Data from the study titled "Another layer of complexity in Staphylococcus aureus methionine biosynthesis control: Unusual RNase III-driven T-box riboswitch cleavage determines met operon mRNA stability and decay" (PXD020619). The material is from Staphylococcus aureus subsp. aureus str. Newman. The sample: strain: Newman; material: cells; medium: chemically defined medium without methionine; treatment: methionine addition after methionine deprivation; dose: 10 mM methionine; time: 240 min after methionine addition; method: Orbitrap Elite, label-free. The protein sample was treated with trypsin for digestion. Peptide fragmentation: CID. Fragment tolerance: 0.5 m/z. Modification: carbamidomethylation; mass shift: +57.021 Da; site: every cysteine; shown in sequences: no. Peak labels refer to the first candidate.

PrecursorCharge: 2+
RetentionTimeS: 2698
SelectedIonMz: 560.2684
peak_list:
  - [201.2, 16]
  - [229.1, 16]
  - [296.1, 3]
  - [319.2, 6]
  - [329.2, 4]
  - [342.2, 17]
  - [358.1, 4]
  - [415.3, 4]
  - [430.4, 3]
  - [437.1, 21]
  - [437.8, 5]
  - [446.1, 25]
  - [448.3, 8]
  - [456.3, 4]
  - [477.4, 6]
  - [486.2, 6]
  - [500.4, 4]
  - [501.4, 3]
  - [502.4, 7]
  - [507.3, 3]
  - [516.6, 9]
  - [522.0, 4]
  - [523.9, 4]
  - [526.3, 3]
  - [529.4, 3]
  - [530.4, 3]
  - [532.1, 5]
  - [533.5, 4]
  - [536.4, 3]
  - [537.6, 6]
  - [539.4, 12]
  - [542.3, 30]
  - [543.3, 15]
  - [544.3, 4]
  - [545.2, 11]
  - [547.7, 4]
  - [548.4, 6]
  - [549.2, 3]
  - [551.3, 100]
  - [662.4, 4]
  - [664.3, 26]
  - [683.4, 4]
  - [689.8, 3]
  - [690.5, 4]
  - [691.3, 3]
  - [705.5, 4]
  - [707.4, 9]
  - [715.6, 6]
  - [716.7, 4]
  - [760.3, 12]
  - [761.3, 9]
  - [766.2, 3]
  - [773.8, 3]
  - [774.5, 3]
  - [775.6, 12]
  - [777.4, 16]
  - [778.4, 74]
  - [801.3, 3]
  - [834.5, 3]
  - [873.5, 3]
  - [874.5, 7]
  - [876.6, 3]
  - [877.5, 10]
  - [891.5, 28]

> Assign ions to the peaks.
319.2 (y3), 448.3 (y4), 664.3 (y6), 778.4 (y7), 891.5 (y8), 446.1 (y8^2), 229.1 (b2), 342.2 (b3), 456.3 (b4), 801.3 (b7), 545.2 (y5-18), 760.3 (y7-18), 874.5 (y8-17), 539.4 (b5-18), 201.2 (a2), 551.3 (precursor-18^2)

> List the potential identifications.
DLINTDEGSR
Probability: 0.99

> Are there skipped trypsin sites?
No.